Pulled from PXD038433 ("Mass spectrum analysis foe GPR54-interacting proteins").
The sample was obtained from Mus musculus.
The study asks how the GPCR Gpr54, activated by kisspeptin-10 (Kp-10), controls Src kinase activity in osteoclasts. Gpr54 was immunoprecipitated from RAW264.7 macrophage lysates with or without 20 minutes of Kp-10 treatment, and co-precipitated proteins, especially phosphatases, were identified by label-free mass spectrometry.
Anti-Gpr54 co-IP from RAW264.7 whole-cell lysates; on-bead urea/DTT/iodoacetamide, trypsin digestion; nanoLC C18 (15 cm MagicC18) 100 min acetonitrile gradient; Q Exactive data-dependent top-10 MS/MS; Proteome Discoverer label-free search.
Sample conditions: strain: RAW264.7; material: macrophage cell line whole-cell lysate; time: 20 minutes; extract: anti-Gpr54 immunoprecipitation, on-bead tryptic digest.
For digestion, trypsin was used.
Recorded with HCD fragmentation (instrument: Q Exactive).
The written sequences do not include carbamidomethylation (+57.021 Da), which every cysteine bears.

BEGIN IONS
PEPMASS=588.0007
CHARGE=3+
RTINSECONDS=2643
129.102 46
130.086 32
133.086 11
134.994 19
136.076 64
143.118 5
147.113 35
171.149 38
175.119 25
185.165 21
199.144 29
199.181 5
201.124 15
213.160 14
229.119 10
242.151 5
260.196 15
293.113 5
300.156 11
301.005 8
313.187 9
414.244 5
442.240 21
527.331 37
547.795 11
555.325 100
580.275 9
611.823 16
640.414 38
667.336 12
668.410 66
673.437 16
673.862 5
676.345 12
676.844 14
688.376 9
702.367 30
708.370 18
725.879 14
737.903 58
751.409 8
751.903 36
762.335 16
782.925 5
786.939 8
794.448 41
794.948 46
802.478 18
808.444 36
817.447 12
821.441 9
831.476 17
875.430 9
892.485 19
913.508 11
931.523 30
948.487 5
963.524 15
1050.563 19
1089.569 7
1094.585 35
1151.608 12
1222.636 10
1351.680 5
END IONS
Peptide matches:
1) [+27.9949]-RISGLIYEETRGVLK	55%
2) RIS[+27.9949]GLIYEETRGVLK	10%
These differ only in where the modification sits.
Measured neutral mass: 1760.980 Da
Ion assignments, assuming the first:
m/z 129.102: y1-H2O+
m/z 130.086: y1-NH3+
m/z 136.076: imm. Y
m/z 147.113: y1+
m/z 185.165: internal VL-CO
m/z 201.124: internal IS
m/z 213.160: internal VL
m/z 260.196: y2+
m/z 293.113: internal YE
m/z 414.244: a4+
m/z 442.240: b4+
m/z 527.331: a5+
m/z 547.795: y9++
m/z 555.325: b5+
m/z 640.414: a6+
m/z 668.410: b6+
m/z 673.437: y6+
m/z 673.862: b11++
m/z 702.367: b12++
m/z 751.903: b13++
m/z 802.478: y7+
m/z 808.444: b14++
m/z 831.476: b7+
m/z 913.508: y8-H2O+
m/z 931.523: y8+
m/z 1094.585: y9+